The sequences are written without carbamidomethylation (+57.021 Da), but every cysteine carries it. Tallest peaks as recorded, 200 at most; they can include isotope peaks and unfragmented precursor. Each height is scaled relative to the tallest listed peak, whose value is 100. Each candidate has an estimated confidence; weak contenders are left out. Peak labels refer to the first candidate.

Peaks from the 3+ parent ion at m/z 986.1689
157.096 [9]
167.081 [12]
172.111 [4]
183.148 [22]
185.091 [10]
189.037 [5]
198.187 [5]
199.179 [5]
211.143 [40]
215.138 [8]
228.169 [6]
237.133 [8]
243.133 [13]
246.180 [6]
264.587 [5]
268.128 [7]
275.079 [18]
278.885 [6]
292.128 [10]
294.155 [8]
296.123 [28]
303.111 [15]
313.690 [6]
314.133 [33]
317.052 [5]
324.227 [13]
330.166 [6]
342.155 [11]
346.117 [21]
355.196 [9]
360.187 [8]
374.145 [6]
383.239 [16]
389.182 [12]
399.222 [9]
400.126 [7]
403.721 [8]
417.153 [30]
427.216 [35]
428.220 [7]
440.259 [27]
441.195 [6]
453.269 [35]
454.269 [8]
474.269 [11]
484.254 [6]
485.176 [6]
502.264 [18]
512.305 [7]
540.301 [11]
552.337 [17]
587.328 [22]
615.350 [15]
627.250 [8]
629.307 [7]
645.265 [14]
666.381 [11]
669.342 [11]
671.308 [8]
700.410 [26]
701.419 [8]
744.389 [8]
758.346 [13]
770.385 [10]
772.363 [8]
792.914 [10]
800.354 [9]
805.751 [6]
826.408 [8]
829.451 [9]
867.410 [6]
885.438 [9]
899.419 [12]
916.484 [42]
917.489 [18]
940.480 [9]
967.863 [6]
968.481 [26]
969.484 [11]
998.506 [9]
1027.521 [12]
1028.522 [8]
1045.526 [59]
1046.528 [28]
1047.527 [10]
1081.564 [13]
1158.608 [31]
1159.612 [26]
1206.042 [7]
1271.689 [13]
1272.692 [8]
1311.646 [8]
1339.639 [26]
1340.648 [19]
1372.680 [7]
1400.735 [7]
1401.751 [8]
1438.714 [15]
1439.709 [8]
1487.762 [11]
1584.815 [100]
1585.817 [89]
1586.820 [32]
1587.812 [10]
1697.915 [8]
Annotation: y2 246.180; y3 383.239; y4 440.259; y5 587.328; y6 700.410; y7 829.451; y8 916.484; y9 1045.526; y10 1158.608; y11 1271.689; y12 1400.735; y13 1487.762; y14 1584.815; y14 2+ 792.914; y15 1697.915; b3 292.128; b4 389.182; b5 502.264; b6 615.350; b7 744.389; b13 1372.680; y2-H2O 228.169; y9-H2O 1027.521; b5-H2O 484.254; b9-NH3 940.480; a5 474.269; int(GHV) 294.155; int(PSE-H2O) 296.123; int(CAA) 303.111; int(PSE) 314.133; int(PLI) 324.227; int(SEL) 330.166; int(FGH) 342.155; int(NCA) 346.117; int(VNC) 374.145; int(NCAA) 417.153; int(IPSE) 427.216; int(PLIE) 453.269; int(PSELI) 540.301; int(PLIEV) 552.337; int(PLIEVN) 666.381; int(PSELIE) 669.342; int(IPSE) isotope 428.220; int(PLIE) isotope 454.269; y6 isotope 701.419; y8 isotope 917.489; y9-H2O isotope 1028.522; y9 isotope 1046.528; y9 2nd isotope 1047.527; y10 isotope 1159.612; y11 isotope 1272.692; y14 isotope 1585.817; y14 2nd isotope 1586.820; y14 3rd isotope 1587.812
Peptide call: SGFPLIEVNCAAIPSELIESELFGHVK
Chance of being right: 99%
Modifications: only the fixed ones
Molecular formula: C134H210N32O41S
Bond coverage: 19 of 26
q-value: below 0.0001
Precursor neutral mass: 2955.485 Da

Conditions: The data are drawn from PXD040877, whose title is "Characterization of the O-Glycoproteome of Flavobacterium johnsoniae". This one is from Flavobacterium johnsoniae UW101. Cells fractionated into membrane, soluble and culture fluid; SDS-PAGE, 12 gel bands excised, in-gel trypsin digestion; label-free LC-MS/MS on Orbitrap Fusion Lumos. The sample: strain: UW101; material: soluble fraction; extract: SDS-PAGE gel bands, trypsin digest. Cleavage enzyme: trypsin. Recorded on Orbitrap Fusion Lumos.